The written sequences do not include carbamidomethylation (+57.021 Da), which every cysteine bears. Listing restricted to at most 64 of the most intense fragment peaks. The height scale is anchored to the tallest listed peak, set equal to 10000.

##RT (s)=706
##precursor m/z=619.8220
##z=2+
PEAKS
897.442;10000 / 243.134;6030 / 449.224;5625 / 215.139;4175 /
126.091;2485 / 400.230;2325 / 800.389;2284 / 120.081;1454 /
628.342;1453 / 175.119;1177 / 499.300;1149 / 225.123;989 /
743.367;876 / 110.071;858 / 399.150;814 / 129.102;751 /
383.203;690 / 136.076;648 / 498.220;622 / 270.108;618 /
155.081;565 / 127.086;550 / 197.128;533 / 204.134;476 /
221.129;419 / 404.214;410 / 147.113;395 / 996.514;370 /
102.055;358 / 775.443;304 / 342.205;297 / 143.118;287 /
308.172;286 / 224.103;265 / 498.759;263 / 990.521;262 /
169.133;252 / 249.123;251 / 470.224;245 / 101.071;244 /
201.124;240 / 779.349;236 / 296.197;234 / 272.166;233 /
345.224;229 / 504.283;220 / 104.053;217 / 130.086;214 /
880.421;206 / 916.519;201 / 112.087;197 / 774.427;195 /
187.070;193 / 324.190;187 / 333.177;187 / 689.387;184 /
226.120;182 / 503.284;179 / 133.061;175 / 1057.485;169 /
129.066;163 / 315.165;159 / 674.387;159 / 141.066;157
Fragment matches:
- y1 +R, 175.119
- y3 +PQ, 400.230
- y4 +V, 499.300
- y5 +E, 628.342
- y6 +D, 743.367
- y7 +G, 800.389
- y8 +P, 897.442
- y8++, 449.224
- y9 +V, 996.514
- y9++, 498.759
- b2 +EL, 243.134
- b3 +V, 342.205
- y3-NH3, 383.203
- y8-NH3, 880.421
- b2-H2O, 225.123
- b3-H2O, 324.190
- a1, 102.055
- a2, 215.139
- int PG-CO, 127.086
- int PG, 155.081
- int VP-CO, 169.133
- int VP, 197.128
- int PQ, 226.120
- int PGD, 270.108
- int PGDE, 399.150
- int PGDEV, 498.220
- imm(Q), 101.071
- imm(R-NH3), 112.087
Sequence: ELVPGDEVPQR (confidence 0.99)
Modified residues: none
Chemical formula: C53H87N15O19
Monoisotopic mass: 1237.6303 Da
Precursor error: -0.7 ppm
Share of listed intensity explained: 76%
Backbone bonds with an ion: 8 of 10
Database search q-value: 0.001
Precursor neutral mass: 1237.629 Da
Stretches of unproven order: E1-L2, P9-Q10

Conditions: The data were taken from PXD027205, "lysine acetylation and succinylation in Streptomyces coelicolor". The sample was sourced from Streptomyces coelicolor. Recorded for this sample: strain: M145; material: mycelium cells; medium: TSB with 50 mM glucose; time: log phase, 2 days. The protease used was trypsin. Run on Q Exactive HF-X, fragmented with HCD.